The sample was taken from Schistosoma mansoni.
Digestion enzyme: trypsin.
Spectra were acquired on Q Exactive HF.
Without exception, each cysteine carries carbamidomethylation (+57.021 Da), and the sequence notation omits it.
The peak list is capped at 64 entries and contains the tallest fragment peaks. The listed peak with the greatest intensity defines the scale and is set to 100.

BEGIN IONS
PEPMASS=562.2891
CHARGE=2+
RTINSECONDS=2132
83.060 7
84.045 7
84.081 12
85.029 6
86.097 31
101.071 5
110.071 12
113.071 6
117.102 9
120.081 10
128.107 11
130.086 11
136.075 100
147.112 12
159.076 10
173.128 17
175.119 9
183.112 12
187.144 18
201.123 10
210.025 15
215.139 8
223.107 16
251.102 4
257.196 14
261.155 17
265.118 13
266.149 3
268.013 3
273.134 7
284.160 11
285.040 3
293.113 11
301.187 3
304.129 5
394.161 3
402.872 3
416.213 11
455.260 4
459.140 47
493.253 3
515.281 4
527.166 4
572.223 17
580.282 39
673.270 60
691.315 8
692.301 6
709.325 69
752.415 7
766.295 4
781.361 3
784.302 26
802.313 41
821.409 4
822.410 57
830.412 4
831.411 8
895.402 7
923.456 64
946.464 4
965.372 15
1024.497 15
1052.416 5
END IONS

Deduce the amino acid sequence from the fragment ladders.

With m/z 562.2891 and charge 2+, the precursor has a neutral mass of 1122.564 Da.

y ions, from the C-terminus, starting at water plus a proton (19.018):
y1 175.119: +156.101 = R
y? 493.253: +318.134 = a gap of unknown composition
y? 580.282: +87.029 = S
y? 709.325: +129.043 = E
y? 822.410: +113.085 = L/I
y? 923.456: +101.046 = T
y? 1024.497: +101.041 = T
Last y ion to whole peptide (MH+): 99.07 = V

Combined: VTTLES(318.134 Da)R. These steps give only the mass of each gap. Each L may be isoleucine.

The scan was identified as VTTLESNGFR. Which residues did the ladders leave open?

Gap 318.134 -> NGF (318.133)
Total: 1122.567 Da calculated, 1122.564 Da from the precursor.

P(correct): 0.99
Peak annotations:
175.119,y(1)+ +R
493.253,y(4)+ +NGF
580.282,y(5)+ +S
709.325,y(6)+ +E
822.410,y(7)+ +L
923.456,y(8)+ +T
1024.497,y(9)+ +T
201.123,b(2)+ +VT
691.315,y(6)-H2O+
692.301,y(6)-NH3+
183.112,b(2)-H2O+
284.160,b(3)-H2O+
173.128,a(2)+
84.045,imm(E-H2O)
86.097,imm(L/I)
120.081,imm(F)